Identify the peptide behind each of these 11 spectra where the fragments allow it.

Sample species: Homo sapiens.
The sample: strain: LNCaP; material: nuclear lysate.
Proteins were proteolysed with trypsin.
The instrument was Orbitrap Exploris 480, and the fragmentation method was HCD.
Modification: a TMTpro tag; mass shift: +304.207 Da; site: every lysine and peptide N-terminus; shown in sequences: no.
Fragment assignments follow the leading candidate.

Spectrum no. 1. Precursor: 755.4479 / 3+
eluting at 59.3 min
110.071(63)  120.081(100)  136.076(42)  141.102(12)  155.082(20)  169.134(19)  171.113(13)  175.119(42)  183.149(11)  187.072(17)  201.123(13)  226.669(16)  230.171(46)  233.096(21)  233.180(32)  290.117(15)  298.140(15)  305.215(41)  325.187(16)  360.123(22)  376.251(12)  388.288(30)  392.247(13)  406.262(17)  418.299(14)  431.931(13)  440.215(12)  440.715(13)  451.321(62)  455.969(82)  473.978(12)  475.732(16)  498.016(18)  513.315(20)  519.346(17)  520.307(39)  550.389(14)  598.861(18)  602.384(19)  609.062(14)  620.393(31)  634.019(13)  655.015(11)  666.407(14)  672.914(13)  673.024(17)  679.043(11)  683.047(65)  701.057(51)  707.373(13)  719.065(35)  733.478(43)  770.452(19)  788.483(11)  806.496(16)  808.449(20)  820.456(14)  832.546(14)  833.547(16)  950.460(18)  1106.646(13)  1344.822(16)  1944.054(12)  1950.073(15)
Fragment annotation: 175.119 y1 +R, 513.315 y5, 770.452 y8 +TGV, 666.407 y10(2+) +KE, 707.373 b4, 820.456 b5 +L, 305.215 cleaved tag
Candidate: GCLELIKETGVPIAGR
Certainty: good
Could also be: none
Mods: only the fixed ones; Error: -0.0 ppm; Organism: Homo sapiens

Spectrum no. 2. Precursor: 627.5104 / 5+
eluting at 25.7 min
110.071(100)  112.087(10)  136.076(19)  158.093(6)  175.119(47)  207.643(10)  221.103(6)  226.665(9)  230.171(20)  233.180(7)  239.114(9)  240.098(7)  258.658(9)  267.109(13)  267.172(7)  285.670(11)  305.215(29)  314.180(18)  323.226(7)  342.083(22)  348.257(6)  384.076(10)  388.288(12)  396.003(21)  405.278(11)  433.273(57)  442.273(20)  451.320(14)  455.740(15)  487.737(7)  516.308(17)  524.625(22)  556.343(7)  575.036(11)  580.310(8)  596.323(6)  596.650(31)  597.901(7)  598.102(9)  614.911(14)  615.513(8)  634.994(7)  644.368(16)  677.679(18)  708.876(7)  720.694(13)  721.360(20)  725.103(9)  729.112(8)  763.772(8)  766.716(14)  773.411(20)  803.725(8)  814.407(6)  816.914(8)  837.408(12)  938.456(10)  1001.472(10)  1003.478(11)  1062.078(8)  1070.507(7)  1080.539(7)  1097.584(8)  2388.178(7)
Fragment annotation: 175.119 y1 +R, 524.625 y10(3+), 596.650 y12(3+) +SE, 634.994 y13(3+) +D, 677.679 y14(3+) +Q, 1080.539 y15(2+) +E, 720.694 y15(3+), 433.273 b1 +Q, 580.310 b2 +M[+15.9949], 837.408 b4 +QE, 487.737 b5(2+) +H, 158.093 y1-NH3, 516.308 b2-CH4SO, 644.368 b3-CH4SO, 773.411 b4-CH4SO, 405.278 a1, 110.071 H immonium, 112.087 R-NH3 immonium, 136.076 Y immonium, 305.215 cleaved tag
Candidate: QM[+15.9949]QEHEQDSELREQMSGYKR
Certainty: good
Could also be: none
Mods: oxidation on M2; Error: -1.8 ppm; Organism: Homo sapiens

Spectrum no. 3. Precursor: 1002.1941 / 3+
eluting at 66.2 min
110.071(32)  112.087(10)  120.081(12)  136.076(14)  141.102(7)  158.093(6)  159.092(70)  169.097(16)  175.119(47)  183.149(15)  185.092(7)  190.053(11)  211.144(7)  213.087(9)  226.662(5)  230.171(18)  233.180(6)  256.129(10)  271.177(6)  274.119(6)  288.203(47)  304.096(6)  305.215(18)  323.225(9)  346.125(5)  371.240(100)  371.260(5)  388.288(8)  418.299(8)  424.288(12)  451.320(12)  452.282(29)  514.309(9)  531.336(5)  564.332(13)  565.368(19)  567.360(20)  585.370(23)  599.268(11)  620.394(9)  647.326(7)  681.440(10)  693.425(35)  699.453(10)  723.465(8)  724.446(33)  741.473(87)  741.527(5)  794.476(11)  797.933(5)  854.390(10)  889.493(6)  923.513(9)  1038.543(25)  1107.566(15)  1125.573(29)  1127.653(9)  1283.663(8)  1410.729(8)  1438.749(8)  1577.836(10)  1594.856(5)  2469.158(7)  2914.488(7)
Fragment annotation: 175.119 y1 +R, 531.336 y4 +TVR, 741.473 y6 +PL, 371.240 y6(2+), 1127.653 y10, 564.332 y10(2+), 1594.856 y15, 797.933 y15(2+), 452.282 b1 +F, 565.368 b2 +L, 693.425 b3 +Q, 794.476 b4 +T, 923.513 b5 +E, 1038.543 b6 +D, 1125.573 b7 +S, 1410.729 b9 +WV, 158.093 y1-NH3, 514.309 y4-NH3, 723.465 y6-H2O, 724.446 y6-NH3, 1577.836 y15-NH3, 1107.566 b7-H2O, 424.288 a1, 141.102 int PA-CO, 169.097 int PA, 183.149 int PL-CO, 185.092 int SP, 211.144 int PL, 213.087 int PD, 256.129 int PAS, 274.119 int SW, 346.125 int TED, 567.360 int PLTVR, 599.268 int PDTGLD, 112.087 R-NH3 immonium, 120.081 F immonium, 159.092 W immonium, 305.215 cleaved tag
Candidate: FLQTEDSWVPASPDTGLDPLTVRR
Certainty: firm
Could also be: none
Mods: only the fixed ones; Error: -0.7 ppm; Organism: Homo sapiens

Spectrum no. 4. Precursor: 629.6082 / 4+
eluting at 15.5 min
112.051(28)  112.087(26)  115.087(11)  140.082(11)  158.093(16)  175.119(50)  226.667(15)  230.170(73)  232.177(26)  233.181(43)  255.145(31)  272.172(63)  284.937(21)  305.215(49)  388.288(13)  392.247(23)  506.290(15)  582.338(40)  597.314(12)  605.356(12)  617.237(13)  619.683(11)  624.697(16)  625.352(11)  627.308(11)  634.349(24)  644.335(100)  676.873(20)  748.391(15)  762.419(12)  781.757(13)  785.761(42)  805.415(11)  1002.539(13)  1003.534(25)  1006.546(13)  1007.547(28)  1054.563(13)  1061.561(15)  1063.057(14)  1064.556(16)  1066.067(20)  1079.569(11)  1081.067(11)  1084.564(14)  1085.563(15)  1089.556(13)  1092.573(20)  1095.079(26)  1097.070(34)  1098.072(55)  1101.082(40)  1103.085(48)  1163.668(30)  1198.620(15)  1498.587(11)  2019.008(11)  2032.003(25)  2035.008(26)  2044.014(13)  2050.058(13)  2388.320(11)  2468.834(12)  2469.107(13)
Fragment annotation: 175.119 y1 +R, 272.172 y2 +P, 644.335 y6, 1163.668 y8 +SK, 582.338 y8(2+), 392.247 b1 +S, 506.290 b2 +N, 634.349 b3 +Q, 748.391 b4 +N, 805.415 b5 +G, 676.873 b7(2+) +KD, 624.697 b9(3+) +SK, 158.093 y1-NH3, 255.145 y2-NH3, 627.308 y6-NH3, 625.352 precursor-NH3(4+), 605.356 int GKD, 112.087 R-NH3 immonium, 305.215 cleaved tag
Candidate: SNQNGKDSKPSSTPR
Certainty: firm
Could also be: none
Mods: only the fixed ones; Error: +2.6 ppm; Organism: Homo sapiens

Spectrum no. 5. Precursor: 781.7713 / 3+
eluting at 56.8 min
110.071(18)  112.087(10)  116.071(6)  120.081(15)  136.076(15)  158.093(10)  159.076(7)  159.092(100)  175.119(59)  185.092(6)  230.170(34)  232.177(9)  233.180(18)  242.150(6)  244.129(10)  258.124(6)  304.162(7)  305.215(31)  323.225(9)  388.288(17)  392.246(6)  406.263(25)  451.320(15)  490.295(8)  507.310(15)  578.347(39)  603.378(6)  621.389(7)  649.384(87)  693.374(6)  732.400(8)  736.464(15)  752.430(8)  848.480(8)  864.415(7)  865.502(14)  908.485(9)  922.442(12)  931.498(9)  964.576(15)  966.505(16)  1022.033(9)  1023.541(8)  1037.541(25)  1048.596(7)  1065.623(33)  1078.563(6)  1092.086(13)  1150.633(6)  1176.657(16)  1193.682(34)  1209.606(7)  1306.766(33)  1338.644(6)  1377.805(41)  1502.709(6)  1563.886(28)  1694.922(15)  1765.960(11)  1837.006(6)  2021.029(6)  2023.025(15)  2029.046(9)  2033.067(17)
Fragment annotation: 175.119 y1 +R, 304.162 y2 +E, 736.464 y3 +K, 865.502 y4 +E, 964.576 y5 +V, 1065.623 y6 +T, 1193.682 y7 +Q, 1306.766 y8 +L, 1377.805 y9 +A, 1563.886 y10 +W, 1694.922 y11 +M, 1765.960 y12 +A, 1837.006 y13 +A, 406.263 b1 +T, 507.310 b2 +T, 578.347 b3 +A, 649.384 b4 +A, 966.505 b6 +MW, 1037.541 b7 +A, 1150.633 b8 +L, 158.093 y1-NH3, 848.480 y4-NH3, 1048.596 y6-NH3, 1176.657 y7-NH3, 621.389 a4, 242.150 int LQ, 244.129 int TAA, 258.124 int WA, 112.087 R-NH3 immonium, 159.092 W immonium, 305.215 cleaved tag
Candidate: TTAAMWALQTVEKER
Certainty: firm
Could also be: none
Mods: only the fixed ones; Error: +0.3 ppm; Organism: Homo sapiens

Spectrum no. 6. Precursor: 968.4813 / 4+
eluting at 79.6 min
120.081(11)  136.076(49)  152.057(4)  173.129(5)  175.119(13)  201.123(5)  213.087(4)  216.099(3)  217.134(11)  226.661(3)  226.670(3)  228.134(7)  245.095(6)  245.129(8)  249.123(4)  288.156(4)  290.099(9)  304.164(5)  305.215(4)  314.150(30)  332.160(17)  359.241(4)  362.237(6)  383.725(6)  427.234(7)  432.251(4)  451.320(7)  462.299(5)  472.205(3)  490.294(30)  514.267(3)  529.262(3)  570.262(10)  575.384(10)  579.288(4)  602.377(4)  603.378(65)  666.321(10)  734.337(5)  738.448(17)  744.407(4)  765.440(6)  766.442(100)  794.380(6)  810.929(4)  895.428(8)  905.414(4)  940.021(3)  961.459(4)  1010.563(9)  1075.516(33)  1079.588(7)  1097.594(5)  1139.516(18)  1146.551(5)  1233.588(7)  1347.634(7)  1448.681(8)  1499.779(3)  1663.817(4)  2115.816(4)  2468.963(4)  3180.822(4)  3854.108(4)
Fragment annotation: 175.119 y1 +R, 304.164 y2 +E, 579.288 y4 +FQ, 666.321 y5 +S, 794.380 y6 +Q, 895.428 y7 +T, 1139.516 y9 +PM[+15.9949], 570.262 y9(2+), 362.237 b1 +G, 490.294 b2 +Q, 603.378 b3 +L, 766.442 b4 +Y, 1010.563 b6 +PF, 1097.594 b7 +S, 1499.779 b11, 1075.516 y9-CH4SO, 1146.551 y10-CH4SO, 1233.588 y11-CH4SO, 1347.634 y12-CH4SO, 1448.681 y13-CH4SO, 1079.588 b7-H2O, 462.299 a2, 575.384 a3, 738.448 a4, 173.129 int SL-CO, 201.123 int SL, 216.099 int TN, 217.134 int PF-CO, 228.134 int VQ, 245.095 int PM[+15.9949], 245.129 int PF, 249.123 int TF, 288.156 int SLS, 290.099 int SSD, 314.150 int PFS-H2O, 332.160 int PFS, 120.081 F immonium, 136.076 Y immonium, 305.215 cleaved tag
Candidate: GQLYPFSLSSDVQVATFTLTNSAPM[+15.9949]TQSFQER
Certainty: good
Could also be: none
Mods: oxidation on M25; Error: -3.8 ppm; Organism: Homo sapiens

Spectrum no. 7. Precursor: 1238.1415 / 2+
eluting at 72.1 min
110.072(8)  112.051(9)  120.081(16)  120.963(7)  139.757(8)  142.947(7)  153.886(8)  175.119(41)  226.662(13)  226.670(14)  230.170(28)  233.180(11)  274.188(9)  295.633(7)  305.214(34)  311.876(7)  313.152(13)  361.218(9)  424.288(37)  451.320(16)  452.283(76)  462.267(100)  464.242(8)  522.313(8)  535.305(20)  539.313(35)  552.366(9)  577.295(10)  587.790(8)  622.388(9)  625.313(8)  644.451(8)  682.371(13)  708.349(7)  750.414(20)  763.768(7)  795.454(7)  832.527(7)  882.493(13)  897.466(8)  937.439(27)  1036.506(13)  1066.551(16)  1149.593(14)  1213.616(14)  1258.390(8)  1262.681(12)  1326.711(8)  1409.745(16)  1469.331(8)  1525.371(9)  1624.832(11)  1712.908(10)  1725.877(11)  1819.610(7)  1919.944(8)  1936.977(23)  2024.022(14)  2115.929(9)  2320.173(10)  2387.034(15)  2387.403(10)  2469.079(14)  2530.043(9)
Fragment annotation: 175.119 y1 +R, 274.188 y2 +V, 361.218 y3 +S, 462.267 y4 +T, 577.295 y5 +D, 937.439 y8 +SSW, 1036.506 y9 +V, 1149.593 y10 +L, 1262.681 y11 +L, 1409.745 y12 +F, 1624.832 y14 +SQ, 1725.877 y15 +T, 1936.977 y17 +PN, 2024.022 y18 +S, 452.283 b1 +F, 539.313 b2 +S, 750.414 b4 +PN, 1066.551 b7 +TSQ, 1213.616 b8 +F, 1326.711 b9 +L, 1712.908 b13, 1919.944 y17-NH3, 424.288 a1, 313.152 int PNT, 120.081 F immonium, 305.214 cleaved tag
Candidate: FSPNTSQFLLVSSWDTSVR
Certainty: firm
Could also be: none
Mods: only the fixed ones; Error: -3.3 ppm; Organism: Homo sapiens

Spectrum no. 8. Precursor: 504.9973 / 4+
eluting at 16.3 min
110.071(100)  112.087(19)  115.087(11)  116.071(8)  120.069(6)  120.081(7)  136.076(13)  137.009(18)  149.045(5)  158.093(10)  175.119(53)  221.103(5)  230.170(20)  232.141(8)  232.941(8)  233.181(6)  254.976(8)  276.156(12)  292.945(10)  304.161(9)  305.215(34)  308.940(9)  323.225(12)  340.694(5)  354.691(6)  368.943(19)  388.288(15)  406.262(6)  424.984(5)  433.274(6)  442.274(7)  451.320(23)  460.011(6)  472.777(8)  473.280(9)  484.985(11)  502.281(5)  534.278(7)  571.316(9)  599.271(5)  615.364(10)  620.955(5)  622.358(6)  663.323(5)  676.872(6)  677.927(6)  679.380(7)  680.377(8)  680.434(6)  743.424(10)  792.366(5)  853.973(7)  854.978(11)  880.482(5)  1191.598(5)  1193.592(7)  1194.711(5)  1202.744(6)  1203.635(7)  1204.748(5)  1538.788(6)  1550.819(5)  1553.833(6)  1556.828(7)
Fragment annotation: 175.119 y1 +R, 232.141 y2 +G, 276.156 y4(2+) +YR, 599.271 y9(2+), 792.366 y12(2+) +RTE, 158.093 y1-NH3, 534.278 y4-NH3, 663.323 y5-NH3, 406.262 a1, 112.087 R-NH3 immonium, 136.076 Y immonium, 305.215 cleaved tag
Candidate: ERTEEQMEEYRGR
Certainty: good
Could also be: none
Mods: only the fixed ones; Error: -2.7 ppm

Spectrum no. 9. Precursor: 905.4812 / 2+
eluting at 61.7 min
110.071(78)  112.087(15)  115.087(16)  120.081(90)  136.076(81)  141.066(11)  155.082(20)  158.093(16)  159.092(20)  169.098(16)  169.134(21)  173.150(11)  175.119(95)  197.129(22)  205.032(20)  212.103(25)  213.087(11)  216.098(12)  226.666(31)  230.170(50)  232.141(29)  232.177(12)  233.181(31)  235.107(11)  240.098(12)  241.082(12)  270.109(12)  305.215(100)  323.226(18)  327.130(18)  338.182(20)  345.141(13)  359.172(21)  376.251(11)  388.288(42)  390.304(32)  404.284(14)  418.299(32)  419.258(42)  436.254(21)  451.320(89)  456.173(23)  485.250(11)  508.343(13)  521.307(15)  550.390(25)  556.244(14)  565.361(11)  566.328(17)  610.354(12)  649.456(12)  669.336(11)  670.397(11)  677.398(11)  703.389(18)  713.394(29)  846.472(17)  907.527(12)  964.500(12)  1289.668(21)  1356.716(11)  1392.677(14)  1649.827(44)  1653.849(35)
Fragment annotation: 175.119 y1 +R, 703.389 y6, 964.500 y8 +FN, 1289.668 y11 +PVE, 1392.677 y12 +C, 418.299 b1 +I, 521.307 b2 +C, 846.472 b5 +PVE, 158.093 y1-NH3, 390.304 a1, 359.172 int FNP, 112.087 R-NH3 immonium, 120.081 F immonium, 305.215 cleaved tag
Candidate: ICPVEFNPNFVAR
Certainty: good
Could also be: none
Mods: only the fixed ones; Error: -5.0 ppm; Organism: Homo sapiens

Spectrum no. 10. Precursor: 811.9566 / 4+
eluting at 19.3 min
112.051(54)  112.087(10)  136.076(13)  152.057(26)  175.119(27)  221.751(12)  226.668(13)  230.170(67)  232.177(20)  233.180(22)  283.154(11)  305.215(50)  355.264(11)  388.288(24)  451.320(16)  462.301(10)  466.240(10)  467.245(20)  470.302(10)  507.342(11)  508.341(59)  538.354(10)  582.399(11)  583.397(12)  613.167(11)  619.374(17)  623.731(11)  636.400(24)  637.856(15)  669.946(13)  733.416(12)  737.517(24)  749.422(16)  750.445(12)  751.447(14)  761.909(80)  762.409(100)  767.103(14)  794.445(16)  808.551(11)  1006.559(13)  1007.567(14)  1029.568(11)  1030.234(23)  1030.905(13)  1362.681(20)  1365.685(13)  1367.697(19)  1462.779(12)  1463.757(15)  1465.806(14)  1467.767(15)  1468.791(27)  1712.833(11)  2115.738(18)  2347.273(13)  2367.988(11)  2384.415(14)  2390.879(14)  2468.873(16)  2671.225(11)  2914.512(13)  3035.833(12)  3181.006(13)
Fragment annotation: 451.320 y1 +K, 508.341 y2 +G, 636.400 y3 +Q, 750.445 y4 +N, 1006.559 y7 +GAQ, 737.517 b1 +K, 808.551 b2 +A, 619.374 y3-NH3, 733.416 y4-NH3, 305.215 cleaved tag, 1007.567 y7 iso1
Candidate: KAEGAQNQGQKGEGAQNQGK
Certainty: good
Could also be: none
Mods: only the fixed ones; Error: -2.9 ppm; Organism: Homo sapiens

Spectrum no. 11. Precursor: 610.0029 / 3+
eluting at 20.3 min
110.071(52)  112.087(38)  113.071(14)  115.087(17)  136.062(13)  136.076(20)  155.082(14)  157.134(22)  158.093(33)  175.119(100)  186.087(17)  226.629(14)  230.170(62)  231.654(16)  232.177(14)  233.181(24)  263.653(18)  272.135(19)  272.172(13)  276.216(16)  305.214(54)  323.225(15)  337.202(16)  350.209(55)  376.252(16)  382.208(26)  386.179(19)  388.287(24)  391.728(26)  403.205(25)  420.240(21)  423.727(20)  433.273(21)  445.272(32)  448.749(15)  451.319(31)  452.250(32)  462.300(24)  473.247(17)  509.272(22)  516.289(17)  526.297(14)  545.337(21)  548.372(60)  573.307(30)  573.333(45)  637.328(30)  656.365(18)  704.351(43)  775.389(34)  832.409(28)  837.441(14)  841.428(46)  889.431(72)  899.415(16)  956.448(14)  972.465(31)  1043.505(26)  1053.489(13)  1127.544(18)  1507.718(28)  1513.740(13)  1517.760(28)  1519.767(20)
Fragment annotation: 175.119 y1 +R, 433.273 b1 +Q, 158.093 y1-NH3, 112.087 R-NH3 immonium, 305.214 cleaved tag
Candidate: QNNDKGMISGR
Certainty: tentative
Could also be: none